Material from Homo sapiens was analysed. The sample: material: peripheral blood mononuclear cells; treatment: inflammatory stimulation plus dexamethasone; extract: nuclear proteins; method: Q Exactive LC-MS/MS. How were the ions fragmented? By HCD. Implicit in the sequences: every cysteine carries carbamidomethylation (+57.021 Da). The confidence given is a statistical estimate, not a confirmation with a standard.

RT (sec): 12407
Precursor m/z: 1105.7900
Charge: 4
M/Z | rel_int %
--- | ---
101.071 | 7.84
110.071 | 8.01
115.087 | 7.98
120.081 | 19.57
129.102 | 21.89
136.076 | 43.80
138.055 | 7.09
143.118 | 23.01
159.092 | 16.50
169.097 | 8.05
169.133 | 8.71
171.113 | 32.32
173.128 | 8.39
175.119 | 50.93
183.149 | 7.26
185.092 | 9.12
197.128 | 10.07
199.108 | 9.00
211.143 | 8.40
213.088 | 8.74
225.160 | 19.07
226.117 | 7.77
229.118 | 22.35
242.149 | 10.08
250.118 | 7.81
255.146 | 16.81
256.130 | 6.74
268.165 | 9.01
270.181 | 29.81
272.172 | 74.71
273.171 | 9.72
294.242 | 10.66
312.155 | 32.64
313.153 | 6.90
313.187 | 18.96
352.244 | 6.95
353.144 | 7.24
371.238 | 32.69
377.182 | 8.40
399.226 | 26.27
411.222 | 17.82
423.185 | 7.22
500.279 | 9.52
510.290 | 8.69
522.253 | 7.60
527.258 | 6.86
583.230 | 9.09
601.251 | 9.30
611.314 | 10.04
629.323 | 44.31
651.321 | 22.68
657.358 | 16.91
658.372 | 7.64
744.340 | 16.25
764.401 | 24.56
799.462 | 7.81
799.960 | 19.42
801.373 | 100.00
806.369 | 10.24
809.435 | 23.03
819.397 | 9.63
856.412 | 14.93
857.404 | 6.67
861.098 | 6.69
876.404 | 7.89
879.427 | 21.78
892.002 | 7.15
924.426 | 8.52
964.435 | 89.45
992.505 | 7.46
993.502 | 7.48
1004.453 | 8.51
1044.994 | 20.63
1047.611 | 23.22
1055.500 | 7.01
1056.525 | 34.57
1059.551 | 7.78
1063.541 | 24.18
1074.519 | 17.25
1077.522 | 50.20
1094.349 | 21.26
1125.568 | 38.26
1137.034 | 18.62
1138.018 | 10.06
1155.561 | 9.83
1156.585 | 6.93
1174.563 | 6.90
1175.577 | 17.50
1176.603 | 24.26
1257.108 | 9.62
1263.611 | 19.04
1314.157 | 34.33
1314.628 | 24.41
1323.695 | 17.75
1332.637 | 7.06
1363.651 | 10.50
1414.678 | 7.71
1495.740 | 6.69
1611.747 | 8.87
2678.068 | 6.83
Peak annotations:
801.373 y7
964.435 y8
272.172 y2
175.119 y1
1077.522 y9
629.323 y5
136.076 imm(Y)
1125.568 y20^2+
371.238 y3
312.155 PVD internal
1176.603 y10
1263.611 y11
411.222 PVDV internal
1175.577 b11-H2O
255.146 y2-NH3
744.340 y6
611.314 y5-H2O
500.279 y4
510.290 PVDVV internal
377.182 VNY internal
101.071 imm(Q)
527.258 PSREG internal
Likeliest peptide: [+42.0106]-LVEPVDVVDNADGTQTVNYVPSREGPYSISVLYGDEEVPR
ID confidence: probable, 90%
Chemical formula: C194H299N49O69 | Matched intensity: 41% | Source protein: Filamin-A (FLNA, P21333) | Species: Homo sapiens